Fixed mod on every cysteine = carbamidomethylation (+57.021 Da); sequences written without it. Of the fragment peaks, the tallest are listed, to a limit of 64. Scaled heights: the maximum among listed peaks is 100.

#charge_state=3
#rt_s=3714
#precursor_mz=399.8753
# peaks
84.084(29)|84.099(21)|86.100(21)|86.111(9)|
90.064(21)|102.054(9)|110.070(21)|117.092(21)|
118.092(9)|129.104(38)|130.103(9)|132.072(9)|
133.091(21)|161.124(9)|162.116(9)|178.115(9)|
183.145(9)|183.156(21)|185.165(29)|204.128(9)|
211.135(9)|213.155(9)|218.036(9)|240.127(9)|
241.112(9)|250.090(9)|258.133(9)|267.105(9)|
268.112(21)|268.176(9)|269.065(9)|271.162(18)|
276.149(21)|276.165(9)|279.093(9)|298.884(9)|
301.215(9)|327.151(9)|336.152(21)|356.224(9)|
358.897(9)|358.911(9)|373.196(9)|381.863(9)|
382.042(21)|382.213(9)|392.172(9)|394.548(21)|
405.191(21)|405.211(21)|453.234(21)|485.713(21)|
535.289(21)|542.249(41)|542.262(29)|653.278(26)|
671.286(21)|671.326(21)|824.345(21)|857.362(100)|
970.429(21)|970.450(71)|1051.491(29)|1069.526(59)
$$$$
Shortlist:
#1 KVLGEEHEEK | 99%
Mods: none
Precursor mass error: +0.3 ppm
Explained intensity: 50%
Protein: Bifunctional DNA-directed RNA polymerase subunit beta-beta' (rpoBC, O25806)
Residues: 1051-1060
Protein's organism: Helicobacter pylori
Precursor neutral mass: 1196.604 Da
Ions assigned: {"276.149": "y2", "405.191": "y3", "542.262": "y4", "671.286": "y5", "336.152": "y5^2+", "857.362": "y7", "970.450": "y8", "485.713": "y8^2+", "1069.526": "y9", "1051.491": "b9", "129.104": "y1-H2O", "258.133": "y2-H2O", "653.278": "y5-H2O", "327.151": "y5-H2O^2+", "392.172": "y6-NH3^2+", "211.135": "b2-NH3", "453.234": "b8-NH3^2+", "185.165": "int(VL-CO)", "213.155": "int(VL)", "267.105": "int(EH)", "102.054": "immonium E", "110.070": "immonium H"}

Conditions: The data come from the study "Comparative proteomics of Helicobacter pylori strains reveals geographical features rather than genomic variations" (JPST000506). The sample: organism: Helicobacter pylori. Protein digestion was performed with trypsin.